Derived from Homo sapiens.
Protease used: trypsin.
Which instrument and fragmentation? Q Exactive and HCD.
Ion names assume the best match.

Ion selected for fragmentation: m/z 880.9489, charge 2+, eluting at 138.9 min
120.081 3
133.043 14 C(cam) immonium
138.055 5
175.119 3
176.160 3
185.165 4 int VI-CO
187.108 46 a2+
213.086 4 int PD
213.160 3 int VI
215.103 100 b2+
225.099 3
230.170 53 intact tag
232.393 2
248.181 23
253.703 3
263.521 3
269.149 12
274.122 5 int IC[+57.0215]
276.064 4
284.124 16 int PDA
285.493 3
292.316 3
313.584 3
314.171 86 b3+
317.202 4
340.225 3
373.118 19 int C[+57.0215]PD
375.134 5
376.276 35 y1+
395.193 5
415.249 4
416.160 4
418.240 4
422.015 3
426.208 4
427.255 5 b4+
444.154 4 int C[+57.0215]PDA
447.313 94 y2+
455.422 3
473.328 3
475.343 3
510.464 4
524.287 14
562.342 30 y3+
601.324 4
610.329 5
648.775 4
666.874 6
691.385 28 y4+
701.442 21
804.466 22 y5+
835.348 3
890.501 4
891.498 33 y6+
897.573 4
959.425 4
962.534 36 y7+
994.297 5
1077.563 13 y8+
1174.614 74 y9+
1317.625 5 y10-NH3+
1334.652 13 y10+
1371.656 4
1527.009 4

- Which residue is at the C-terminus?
  Lysine [K].

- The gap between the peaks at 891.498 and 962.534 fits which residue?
  It works out to 71.036, which fits alanine (A) (residue mass 71.037).

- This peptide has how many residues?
  14 amino acid residues.

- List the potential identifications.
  {"DVVIC[+57.0215]PDASLEDAK[+229.1629]": 0.99}